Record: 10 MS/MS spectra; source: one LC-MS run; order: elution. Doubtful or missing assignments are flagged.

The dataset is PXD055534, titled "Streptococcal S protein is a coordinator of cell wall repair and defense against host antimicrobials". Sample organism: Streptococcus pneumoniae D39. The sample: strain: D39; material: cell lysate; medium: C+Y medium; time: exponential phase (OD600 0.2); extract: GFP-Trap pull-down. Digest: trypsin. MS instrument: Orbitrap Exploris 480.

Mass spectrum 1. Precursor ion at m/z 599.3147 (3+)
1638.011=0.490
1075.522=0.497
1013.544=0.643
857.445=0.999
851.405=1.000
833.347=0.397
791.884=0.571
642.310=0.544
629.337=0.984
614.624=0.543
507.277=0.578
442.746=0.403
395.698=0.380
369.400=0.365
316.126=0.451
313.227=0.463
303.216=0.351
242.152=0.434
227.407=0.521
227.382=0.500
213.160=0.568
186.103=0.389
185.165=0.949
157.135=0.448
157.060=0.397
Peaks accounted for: 395.70 is y7++, 1075.52 is y10 +GLD, 642.31 is y12++ +HA, 791.88 is y15++ +VEA, 213.16 is b2 +VL, 185.17 is a2
Putative peptide: VLVEAHAGLDVKDGDEK via the M+1 peak (leaning, 65%); or another sequence or form (doubtful, 35%)

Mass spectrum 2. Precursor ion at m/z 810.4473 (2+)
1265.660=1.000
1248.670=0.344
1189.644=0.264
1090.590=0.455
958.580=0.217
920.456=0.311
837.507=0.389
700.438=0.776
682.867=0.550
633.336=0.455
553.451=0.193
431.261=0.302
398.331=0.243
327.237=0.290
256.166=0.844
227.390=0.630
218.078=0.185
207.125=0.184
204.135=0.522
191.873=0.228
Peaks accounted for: 204.14 is y2 +GK, 431.26 is y4 +NL, 700.44 is y7 +GLV, 837.51 is y8 +H, 1265.66 is y12, 633.34 is y12++, 682.87 is y13++ +V, 256.17 is b3 +VGV, 920.46 is b9, 1189.64 is b12 +GLV
Putative peptide: VGVVGNEQHGLVNLGK (fairly confident, 90%)

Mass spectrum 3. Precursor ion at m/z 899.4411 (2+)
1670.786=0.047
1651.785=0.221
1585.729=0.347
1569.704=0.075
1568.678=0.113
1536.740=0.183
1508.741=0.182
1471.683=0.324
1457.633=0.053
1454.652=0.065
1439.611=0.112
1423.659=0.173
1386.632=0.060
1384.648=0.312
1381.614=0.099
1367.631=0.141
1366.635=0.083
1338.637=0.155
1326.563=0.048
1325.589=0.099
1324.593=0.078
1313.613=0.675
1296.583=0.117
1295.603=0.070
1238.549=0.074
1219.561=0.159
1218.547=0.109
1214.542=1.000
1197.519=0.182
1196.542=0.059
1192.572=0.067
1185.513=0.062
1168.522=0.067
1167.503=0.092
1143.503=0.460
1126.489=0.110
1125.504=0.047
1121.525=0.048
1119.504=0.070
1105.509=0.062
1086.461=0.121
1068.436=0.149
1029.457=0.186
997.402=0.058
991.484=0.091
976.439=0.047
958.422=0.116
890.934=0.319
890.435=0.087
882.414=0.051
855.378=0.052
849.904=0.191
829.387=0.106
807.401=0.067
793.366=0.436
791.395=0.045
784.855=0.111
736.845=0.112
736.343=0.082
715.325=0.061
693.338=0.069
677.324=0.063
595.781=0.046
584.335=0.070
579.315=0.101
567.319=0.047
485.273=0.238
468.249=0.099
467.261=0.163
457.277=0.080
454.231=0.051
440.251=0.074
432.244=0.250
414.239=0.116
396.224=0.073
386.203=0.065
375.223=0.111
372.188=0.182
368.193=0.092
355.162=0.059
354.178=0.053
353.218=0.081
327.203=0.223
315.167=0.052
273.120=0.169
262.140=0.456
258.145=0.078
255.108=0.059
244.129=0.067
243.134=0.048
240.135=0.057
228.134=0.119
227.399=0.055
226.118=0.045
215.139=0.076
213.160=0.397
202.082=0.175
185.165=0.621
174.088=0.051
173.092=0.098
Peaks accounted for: 262.14 is y2 +DK, 375.22 is y3 +L, 432.24 is y4 +G, 579.32 is y5 +F, 807.40 is y7 +NN, 958.42 is y8 +E(na), 1029.46 is y9 +A, 1143.50 is y10 +N, 1214.54 is y11 +A, 1313.61 is y12 +V, 1384.65 is y13 +A, 1471.68 is y14 +S, 736.34 is y14++, 1585.73 is y15 +N, 793.37 is y15++, 849.90 is y16++ +L, 213.16 is b2 +VL, 327.20 is b3 +N, 414.24 is b4 +S, 485.27 is b5 +A, 584.34 is b6 +V, 991.48 is b10, 1219.56 is b12 +NN, 1366.64 is b13 +F, 1423.66 is b14 +G, 1536.74 is b15 +L, 1651.79 is b16 +D, 244.13 is y2-H2O, 1125.50 is y10-H2O, 1126.49 is y10-NH3, 1196.54 is y11-H2O, 1197.52 is y11-NH3, 1295.60 is y12-H2O, 1296.58 is y12-NH3, 1367.63 is y13-NH3, 1454.65 is y14-NH3, 784.86 is y15-NH3++, 396.22 is b4-H2O, 467.26 is b5-H2O, 468.25 is b5-NH3, 567.32 is b6-NH3, 185.17 is a2, 457.28 is a5, 1338.64 is a13, 1508.74 is a15, 890.44 is p-H2O++, 890.93 is p-NH3++, 174.09 is internal NS-CO, 202.08 is internal NS, 228.13 is internal LN, 240.14 is internal SAV-H2O, 255.11 is internal NSA-H2O, 258.15 is internal SAV, 273.12 is internal NSA, 315.17 is internal LNS, 372.19 is internal NSAV, 386.20 is internal LNSA, 736.85 is y14++ iso1
Putative peptide: VLNSAVANAENNFGLDK plus a sodium ion in place of a proton (+21.982 Da), site not determined (fairly confident, 90%)

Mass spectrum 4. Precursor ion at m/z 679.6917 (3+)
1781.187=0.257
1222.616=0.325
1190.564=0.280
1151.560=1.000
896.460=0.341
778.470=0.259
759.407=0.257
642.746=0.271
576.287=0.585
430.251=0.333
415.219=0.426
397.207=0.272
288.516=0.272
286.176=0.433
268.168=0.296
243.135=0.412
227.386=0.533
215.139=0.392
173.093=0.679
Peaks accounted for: 430.25 is y3 +PWK, 1151.56 is y10, 576.29 is y10++, 1222.62 is y11 +A, 173.09 is b2 +TA, 286.18 is b3 +I, 415.22 is b4 +E, 268.17 is b3-H2O, 397.21 is b4-H2O, 215.14 is internal TL, 243.14 is internal IE
Putative peptide: TAIEIATLAPSAHNSQPWK via the M+2 peak (fairly confident, 90%)

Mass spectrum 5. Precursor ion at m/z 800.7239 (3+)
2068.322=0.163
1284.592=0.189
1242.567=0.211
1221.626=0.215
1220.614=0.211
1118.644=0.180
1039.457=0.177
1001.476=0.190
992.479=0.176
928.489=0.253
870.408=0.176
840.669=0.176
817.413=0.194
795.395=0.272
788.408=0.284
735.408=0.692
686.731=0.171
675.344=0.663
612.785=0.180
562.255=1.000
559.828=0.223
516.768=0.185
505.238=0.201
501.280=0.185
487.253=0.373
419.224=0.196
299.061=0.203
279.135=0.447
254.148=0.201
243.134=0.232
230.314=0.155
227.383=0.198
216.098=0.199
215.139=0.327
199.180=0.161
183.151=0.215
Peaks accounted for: 505.24 is y4, 562.26 is y5 +G, 675.34 is y6 +I, 992.48 is y9 +GM(ox)I, 1284.59 is y11 +YE, 419.22 is b4, 928.49 is y9-CH4SO, 254.15 is b3-H2O
Putative peptide: GTIFVNPGTEVYEGM(ox)IIGENSR via the M+1 peak (fairly confident, 90%)

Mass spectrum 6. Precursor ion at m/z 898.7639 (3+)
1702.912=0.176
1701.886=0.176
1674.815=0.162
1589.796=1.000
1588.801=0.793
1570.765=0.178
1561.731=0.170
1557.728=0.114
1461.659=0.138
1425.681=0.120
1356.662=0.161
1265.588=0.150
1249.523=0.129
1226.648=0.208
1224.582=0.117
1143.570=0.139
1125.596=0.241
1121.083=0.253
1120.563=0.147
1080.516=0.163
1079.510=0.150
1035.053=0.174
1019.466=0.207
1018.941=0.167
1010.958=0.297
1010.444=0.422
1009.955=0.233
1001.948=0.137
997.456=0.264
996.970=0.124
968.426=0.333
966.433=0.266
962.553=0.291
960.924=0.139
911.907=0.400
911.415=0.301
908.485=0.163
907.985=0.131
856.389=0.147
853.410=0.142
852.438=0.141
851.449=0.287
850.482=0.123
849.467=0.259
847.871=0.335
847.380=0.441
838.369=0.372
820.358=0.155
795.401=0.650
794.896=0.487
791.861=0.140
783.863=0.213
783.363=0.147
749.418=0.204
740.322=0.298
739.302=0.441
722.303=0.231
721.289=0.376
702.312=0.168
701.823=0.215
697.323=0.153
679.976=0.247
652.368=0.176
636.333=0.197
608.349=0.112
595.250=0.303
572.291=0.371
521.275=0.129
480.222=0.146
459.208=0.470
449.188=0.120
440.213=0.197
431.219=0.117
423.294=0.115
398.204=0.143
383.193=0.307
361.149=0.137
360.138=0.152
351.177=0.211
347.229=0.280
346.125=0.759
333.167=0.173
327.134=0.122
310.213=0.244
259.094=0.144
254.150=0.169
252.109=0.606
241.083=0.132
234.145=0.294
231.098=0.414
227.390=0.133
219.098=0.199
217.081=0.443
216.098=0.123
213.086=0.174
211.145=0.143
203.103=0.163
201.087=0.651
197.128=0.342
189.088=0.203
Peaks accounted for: 219.10 is y2 +EA, 449.19 is y4 +TE, 217.08 is b2 +SE, 346.13 is b3 +E, 459.21 is b4 +I, 572.29 is b5 +I, 1009.96 is b17++, 201.09 is y2-H2O, 189.09 is a2
Putative peptide: SEEIIVEM(ox)TELDDQDRVLITEEA via the M+1 peak (fairly confident, 85%); or another sequence or form (doubtful, 15%)

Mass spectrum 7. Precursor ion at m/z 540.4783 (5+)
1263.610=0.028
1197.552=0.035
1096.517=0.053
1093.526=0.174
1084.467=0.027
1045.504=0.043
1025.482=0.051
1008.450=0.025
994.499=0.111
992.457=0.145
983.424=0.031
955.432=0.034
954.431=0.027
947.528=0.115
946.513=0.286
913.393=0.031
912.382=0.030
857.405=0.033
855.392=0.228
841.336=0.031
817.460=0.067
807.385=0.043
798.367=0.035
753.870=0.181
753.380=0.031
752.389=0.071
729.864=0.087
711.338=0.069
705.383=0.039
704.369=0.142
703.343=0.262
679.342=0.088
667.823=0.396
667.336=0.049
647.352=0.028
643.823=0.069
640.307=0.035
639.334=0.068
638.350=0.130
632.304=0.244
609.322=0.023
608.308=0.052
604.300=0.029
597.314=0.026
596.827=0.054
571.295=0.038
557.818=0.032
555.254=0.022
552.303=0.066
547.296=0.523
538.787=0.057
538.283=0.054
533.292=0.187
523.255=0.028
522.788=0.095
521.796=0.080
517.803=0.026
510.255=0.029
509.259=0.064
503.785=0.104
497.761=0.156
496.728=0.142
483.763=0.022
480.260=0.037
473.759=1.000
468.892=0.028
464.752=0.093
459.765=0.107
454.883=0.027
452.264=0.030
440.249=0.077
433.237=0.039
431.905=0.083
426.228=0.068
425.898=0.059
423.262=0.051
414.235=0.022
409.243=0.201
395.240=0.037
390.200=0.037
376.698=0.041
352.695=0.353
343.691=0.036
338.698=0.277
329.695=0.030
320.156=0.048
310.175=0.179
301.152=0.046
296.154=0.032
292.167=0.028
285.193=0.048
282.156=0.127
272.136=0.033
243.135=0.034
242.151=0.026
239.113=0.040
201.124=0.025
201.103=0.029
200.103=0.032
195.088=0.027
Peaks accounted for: 310.18 is y2 +YK, 423.26 is y3 +L, 552.30 is y4 +E, 667.34 is y5 +D, 798.37 is y6 +M, 855.39 is y7 +G, 992.46 is y8 +H, 496.73 is y8++, 1263.61 is y11 +GIT, 632.30 is y11++, 667.82 is y12++ +A, 703.34 is y13++ +A, 753.87 is y14++ +T, 509.26 is y23^5, 272.14 is b2 +RD, 320.16 is b5++ +HMV, 752.39 is b6 +L, 376.70 is b6++, 433.24 is b7++ +L, 994.50 is b8 +E, 497.76 is b8++, 547.30 is b9++ +V, 596.83 is b10++ +V, 647.35 is b11++ +T, 431.91 is b11+++, 292.17 is y2-H2O, 538.28 is b9-H2O++, 538.79 is b9-NH3++, 638.35 is b11-H2O++, 200.10 is internal AAG, 242.15 is internal AGI, 301.15 is internal TAAG
Putative peptide: RDHMVLLEVVTAAGITHGMDELYK (leaning, 75%); or another sequence or form (doubtful, 25%)

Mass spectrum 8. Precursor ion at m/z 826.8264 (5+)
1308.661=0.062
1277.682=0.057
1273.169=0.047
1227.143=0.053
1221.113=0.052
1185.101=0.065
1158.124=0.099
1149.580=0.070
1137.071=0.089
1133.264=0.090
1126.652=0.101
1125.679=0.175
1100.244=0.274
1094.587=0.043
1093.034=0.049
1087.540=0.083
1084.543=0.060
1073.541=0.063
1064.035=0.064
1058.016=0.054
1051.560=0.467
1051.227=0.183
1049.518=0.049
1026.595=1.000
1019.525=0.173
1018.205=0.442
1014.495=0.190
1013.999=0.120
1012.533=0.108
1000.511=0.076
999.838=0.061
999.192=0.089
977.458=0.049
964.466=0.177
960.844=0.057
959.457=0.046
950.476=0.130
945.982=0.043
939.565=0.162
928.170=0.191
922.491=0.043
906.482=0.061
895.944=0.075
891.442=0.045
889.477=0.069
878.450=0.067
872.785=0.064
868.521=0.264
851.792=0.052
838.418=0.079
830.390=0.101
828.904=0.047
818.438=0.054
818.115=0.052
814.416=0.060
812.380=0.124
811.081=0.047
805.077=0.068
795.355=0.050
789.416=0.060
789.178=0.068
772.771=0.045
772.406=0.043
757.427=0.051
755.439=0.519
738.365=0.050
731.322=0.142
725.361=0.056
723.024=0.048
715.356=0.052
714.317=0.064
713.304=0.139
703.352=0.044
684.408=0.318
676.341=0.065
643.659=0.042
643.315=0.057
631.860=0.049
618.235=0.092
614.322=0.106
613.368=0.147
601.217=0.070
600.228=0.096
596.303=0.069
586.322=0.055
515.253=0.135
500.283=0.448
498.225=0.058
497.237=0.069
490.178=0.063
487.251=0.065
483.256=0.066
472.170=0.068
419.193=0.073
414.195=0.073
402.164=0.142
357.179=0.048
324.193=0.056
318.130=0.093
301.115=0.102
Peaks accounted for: 500.28 is y4, 613.37 is y5 +I, 684.41 is y6 +A, 755.44 is y7 +A, 868.52 is y8 +I, 939.57 is y9 +A, 1026.60 is y10 +S, 1125.68 is y11 +V, 631.86 is y12++ +H, 1158.12 is y21++, 772.41 is y21+++, 818.12 is y22+++ +H, 851.79 is y23+++ +T, 889.48 is y24+++ +I, 960.84 is y26+++ +VD, 999.19 is y27+++ +D, 1018.21 is y28+++ +G, 1051.23 is y29+++ +V, 1100.24 is y30+++ +F, 1133.26 is y31+++ +V, 318.13 is b3 +SET, 490.18 is b5 +GD, 618.24 is b6 +Q, 731.32 is b7 +L, 830.39 is b8 +V, 977.46 is b9 +F, 1087.54 is b30+++, 483.26 is y4-NH3, 472.17 is b5-H2O, 600.23 is b6-H2O, 601.22 is b6-NH3, 713.30 is b7-H2O, 812.38 is b8-H2O, 959.46 is b9-H2O, 301.12 is internal GDQ, 357.18 is internal DQL, 402.16 is internal TGDQ, 419.19 is internal FVGD, 1051.56 is y29+++ iso1
Putative peptide: SETGDQLVFVGDVDITHPIRENEVTNHVSAIAAIPEVR via the M+2 peak (fairly confident, 85%); or SETGDQLVFVGDVDITHPIREDEVTNHVSAIAAIPEVR via the M+1 peak (doubtful, 5%)

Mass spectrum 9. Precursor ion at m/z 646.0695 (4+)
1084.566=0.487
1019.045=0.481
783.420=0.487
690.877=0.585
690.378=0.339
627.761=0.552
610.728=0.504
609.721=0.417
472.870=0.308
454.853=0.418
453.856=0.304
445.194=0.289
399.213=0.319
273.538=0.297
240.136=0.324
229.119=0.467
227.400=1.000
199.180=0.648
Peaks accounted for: 690.38 is y12++, 783.42 is y13++ +W, 229.12 is b2 +LD, 690.88 is y12++ iso1
Putative peptide: LDAPAADMTEWSAM(ox)VDKVMNLKK via the M+1 peak (doubtful, 30%); or LDAPAADMTEWSAMVDKVM(ox)NLKK via the M+1 peak (doubtful, 25%); or another sequence or form (tentative, 45%)

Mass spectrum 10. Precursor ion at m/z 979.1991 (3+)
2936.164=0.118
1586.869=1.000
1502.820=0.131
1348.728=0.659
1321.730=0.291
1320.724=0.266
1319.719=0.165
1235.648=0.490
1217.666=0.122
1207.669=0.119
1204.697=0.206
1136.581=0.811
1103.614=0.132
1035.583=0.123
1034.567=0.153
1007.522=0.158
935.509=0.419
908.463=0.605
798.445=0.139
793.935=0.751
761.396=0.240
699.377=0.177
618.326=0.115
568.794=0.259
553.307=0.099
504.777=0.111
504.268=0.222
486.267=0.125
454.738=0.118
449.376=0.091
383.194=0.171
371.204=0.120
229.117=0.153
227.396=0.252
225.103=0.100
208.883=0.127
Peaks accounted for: 371.20 is y3 +SHK, 699.38 is y6 +SQI, 798.45 is y7 +V, 935.51 is y8 +H, 1034.57 is y9 +V, 1204.70 is y11 +GL, 1319.72 is y12 +D, 1586.87 is y15 +PGI, 793.94 is y15++, 486.27 is b4, 761.40 is b7 +FGA, 908.46 is b8 +F, 454.74 is b8++, 1007.52 is b9 +V, 504.27 is b9++, 1136.58 is b10 +E, 568.79 is b10++, 1235.65 is b11 +V, 618.33 is b11++, 1348.73 is b12 +L, 1502.82 is b14 +PG, 1217.67 is b23-NH3++, 229.12 is internal VE, 383.19 is internal PGID, 1320.72 is y12 iso1, 1321.73 is y12 iso2
Putative peptide: RLTDFGAFVEVLPGIDGLVHVSQISHK via the M+1 peak (confident, 99%)